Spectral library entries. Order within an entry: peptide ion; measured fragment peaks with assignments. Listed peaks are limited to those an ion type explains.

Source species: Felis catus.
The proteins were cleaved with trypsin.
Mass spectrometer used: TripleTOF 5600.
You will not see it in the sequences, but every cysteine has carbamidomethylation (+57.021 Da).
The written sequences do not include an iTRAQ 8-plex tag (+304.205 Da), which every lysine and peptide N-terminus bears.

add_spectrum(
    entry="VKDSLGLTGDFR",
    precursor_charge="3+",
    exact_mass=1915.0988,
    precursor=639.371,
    data={158.091: (187, "y1-17"), 175.119: (277, "y1"), 274.105: (46, "TGD internal"), 305.161: (80, "y2-17"), 305.213: (173, "cleaved tag"), 322.190: (999, "y2"), 376.287: (61, "a1"), 404.277: (213, "b1"), 595.284: (60, "y5"), 765.402: (101, "y7"), 878.486: (91, "y8"), 947.494: (55, "y9-18"), 951.611: (120, "b3"), 965.500: (115, "y9")}
)
Assignment confidence: 99%

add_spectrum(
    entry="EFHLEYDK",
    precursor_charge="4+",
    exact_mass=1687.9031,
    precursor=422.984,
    data={110.073: (999, "imm H"), 136.077: (489, "imm Y"), 243.134: (50, "LE internal"), 285.136: (68, "FH internal"), 305.213: (106, "cleaved tag"), 434.257: (575, "b1"), 451.318: (231, "y1"), 553.335: (187, "a2"), 581.325: (785, "b2"), 690.387: (204, "a3"), 718.384: (338, "b3"), 831.477: (82, "b4"), 960.507: (142, "b5"), 1238.616: (50, "b7")}
)
Assignment confidence: 99%